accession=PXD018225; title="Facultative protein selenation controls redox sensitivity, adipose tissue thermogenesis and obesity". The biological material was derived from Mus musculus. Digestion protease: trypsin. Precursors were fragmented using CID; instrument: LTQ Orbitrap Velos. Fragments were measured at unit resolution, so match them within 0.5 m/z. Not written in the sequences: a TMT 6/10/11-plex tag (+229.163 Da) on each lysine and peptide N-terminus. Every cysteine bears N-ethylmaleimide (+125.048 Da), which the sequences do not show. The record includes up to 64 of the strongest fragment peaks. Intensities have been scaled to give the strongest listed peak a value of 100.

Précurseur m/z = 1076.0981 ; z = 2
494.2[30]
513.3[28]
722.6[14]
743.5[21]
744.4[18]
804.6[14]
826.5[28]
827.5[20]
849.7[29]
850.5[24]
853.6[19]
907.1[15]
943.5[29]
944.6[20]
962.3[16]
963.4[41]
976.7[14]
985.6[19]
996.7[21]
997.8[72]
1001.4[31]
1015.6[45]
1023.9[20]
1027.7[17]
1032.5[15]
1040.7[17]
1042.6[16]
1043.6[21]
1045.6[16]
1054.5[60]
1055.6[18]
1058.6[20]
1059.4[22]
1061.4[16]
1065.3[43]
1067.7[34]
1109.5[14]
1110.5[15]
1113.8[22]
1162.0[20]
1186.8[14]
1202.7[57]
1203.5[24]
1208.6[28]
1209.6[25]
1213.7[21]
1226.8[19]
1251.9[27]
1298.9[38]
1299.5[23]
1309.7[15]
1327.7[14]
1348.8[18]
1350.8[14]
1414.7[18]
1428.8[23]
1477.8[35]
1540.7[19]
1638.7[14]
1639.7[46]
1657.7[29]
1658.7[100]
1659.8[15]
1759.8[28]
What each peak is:
- b2+, 494.2
- y4+, 513.3
- y6+, 743.5
- y8+, 943.5
- y8+ isotope, 944.6
- y9+, 1042.6
- b8+, 1109.5
- b9+, 1208.6
- b9+ isotope, 1209.6
- b10+, 1309.7
- b13+, 1638.7
- y15+, 1657.7
Call: YTPFSNGLVTVMVPQLR
Conf.: fairly confident, 90%
Other possibilities: n/a
Modified residues: only the fixed ones
Elemental formula: C96[13C]4H160N23[15N]O26S
Share of listed intensity explained: 16%
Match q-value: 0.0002
Source protein: GATOR2 complex protein WDR59 (Wdr59, Q8C0M0)
Position in protein: 242-258
Organism: Mus musculus
Observed mass: 2150.182 Da